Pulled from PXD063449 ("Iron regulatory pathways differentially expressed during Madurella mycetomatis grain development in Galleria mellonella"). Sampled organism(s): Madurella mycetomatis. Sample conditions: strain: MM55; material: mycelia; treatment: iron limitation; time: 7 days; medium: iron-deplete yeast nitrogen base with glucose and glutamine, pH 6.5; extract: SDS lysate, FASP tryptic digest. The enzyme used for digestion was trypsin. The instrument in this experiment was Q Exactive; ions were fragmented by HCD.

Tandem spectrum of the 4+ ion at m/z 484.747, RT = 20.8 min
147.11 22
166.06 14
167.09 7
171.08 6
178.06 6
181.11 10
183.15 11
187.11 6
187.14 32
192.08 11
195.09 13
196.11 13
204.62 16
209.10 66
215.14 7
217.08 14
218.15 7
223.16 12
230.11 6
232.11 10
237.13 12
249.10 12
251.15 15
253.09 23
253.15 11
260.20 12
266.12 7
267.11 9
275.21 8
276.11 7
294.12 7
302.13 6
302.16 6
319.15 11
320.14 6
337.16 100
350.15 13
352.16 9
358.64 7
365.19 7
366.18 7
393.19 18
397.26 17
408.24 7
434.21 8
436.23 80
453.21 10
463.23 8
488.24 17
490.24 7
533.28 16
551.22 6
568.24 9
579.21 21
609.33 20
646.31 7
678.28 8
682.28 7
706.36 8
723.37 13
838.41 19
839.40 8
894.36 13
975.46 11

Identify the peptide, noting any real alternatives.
{"AHQVPITDVHDNPDHLK": 0.99}

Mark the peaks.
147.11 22 y1+
166.06 14 none
167.09 7 none
171.08 6 none
178.06 6 none
181.11 10 a2+
183.15 11 none
187.11 6 none
187.14 32 internal IT-CO
192.08 11 none
195.09 13 none
196.11 13 none
204.62 16 none
209.10 66 b2+
215.14 7 internal IT
217.08 14 internal TD
218.15 7 none
223.16 12 internal HL-CO
230.11 6 none
232.11 10 none
237.13 12 internal VH
249.10 12 none
251.15 15 internal HL
253.09 23 internal HD
253.15 11 none
260.20 12 y2+
266.12 7 internal HQ
267.11 9 none
275.21 8 none
276.11 7 none
294.12 7 none
302.13 6 none
302.16 6 none
319.15 11 b3-H2O+
320.14 6 b3-NH3+
337.16 100 b3+
350.15 13 internal PDH
352.16 9 internal DVH
358.64 7 none
365.19 7 internal HQV
366.18 7 internal DHL
393.19 18 none
397.26 17 y3+
408.24 7 a4+
434.21 8 none
436.23 80 b4+
453.21 10 internal TDVH
463.23 8 internal PDHL
488.24 17 y8++
490.24 7 none
533.28 16 b5+
551.22 6 none
568.24 9 none
579.21 21 none
609.33 20 y5+
646.31 7 none
678.28 8 none
682.28 7 none
706.36 8 y6-NH3+
723.37 13 y6+
838.41 19 y7+
839.40 8 none
894.36 13 none
975.46 11 y8+

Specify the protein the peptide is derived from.
Phosphoketolase (MMYC01_203840, A0A175WAV5), residues 324 to 340.

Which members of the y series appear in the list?
y1, y2, y3, y5, y6, y7 and y8.

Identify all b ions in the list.
b2, b3, b4 and b5.